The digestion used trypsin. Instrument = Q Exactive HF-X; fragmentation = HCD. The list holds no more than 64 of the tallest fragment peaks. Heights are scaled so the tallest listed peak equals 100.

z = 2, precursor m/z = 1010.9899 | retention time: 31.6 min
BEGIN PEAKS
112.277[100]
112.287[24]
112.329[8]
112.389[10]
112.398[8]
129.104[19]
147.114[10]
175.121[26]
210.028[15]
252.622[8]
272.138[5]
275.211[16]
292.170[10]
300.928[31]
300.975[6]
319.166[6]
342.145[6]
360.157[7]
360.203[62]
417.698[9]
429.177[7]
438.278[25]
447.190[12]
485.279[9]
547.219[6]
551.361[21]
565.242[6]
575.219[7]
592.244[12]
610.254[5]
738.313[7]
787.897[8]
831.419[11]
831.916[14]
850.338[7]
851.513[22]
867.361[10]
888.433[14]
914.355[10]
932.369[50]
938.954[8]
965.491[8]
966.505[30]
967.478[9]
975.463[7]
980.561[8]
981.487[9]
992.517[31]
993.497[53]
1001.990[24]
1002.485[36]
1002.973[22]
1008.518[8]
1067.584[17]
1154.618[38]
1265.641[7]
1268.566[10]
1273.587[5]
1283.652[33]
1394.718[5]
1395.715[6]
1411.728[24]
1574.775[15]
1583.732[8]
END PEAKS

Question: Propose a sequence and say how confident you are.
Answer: SGTNSYQESSEGSGVIYKK
Confidence in the match: very strong, 99%

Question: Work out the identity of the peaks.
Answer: y1 147.11 | y2 275.21 | y3 438.28 | y4 551.36 | y8 851.51 | y9 980.56 | y10 1067.58 | y11 1154.62 | y12 1283.65 | y13 1411.73 | y14 1574.78 | y14++ 787.90 | y15++ 831.42 | y16++ 888.43 | y17++ 938.95 | y18++ 967.48 | b4 360.16 | b5 447.19 | b6 610.25 | b7 738.31 | b8 867.36 | y1-H2O 129.10 | y12-H2O 1265.64 | y13-NH3 1394.72 | b4-H2O 342.15 | b5-H2O 429.18 | b6-H2O 592.24 | b8-NH3 850.34 | precursor-H2O++ 1001.99 | precursor-NH3++ 1002.49 | y15++ M+1 831.92 | y13-NH3 M+1 1395.72

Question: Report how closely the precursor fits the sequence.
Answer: Computed m/z 1010.9765, giving +13.2 ppm error.

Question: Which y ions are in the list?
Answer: y1, y2, y3, y4, y8, y9, y10, y11, y12, y13, y14, y15, y16, y17 and y18.

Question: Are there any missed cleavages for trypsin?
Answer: 1 left uncut: after K18.

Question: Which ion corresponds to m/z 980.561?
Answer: m/z: 980.561 | Ion: y9 | Description: the last 9 residues (EGSGVIYKK), charge 1+